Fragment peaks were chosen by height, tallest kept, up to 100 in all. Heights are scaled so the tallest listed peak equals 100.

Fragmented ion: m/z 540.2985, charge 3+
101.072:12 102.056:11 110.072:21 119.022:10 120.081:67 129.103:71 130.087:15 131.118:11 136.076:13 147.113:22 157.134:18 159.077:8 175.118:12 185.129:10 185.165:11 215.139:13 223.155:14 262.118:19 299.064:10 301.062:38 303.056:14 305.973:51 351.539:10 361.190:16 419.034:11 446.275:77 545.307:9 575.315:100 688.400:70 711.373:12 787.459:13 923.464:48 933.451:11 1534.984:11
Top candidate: FNVIASEAVLEGTIR
Conf.: secure
Next best: none
Modified residues: none
Calculated mass: 1617.8726 Da
Intensity explained: 52%
Species: Clostridioides difficile
Peak annotations:
| m/z | ion |
|---|---|
| 175.118 | y1 |
| 446.275 | y4 |
| 575.315 | y5 |
| 688.400 | y6 |
| 787.459 | y7 |
| 262.118 | b2 |
| 361.190 | b3 |
| 545.307 | b5 |
| 157.134 | int(IA-CO) |
| 159.077 | int(AS) |
| 185.129 | int(IA) |
| 215.139 | int(TI) |
| 102.056 | immonium E |
| 120.081 | immonium F |

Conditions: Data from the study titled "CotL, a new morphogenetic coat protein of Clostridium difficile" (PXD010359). The sample material stems from Clostridioides difficile 630. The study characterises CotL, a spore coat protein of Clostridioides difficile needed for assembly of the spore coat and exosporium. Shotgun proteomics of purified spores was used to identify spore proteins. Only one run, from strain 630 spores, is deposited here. Sample details: strain: 630; material: spores; extract: total spore proteins, urea 8 M. The protease used was trypsin. The instrument was Q Exactive HF, and the fragmentation method was HCD.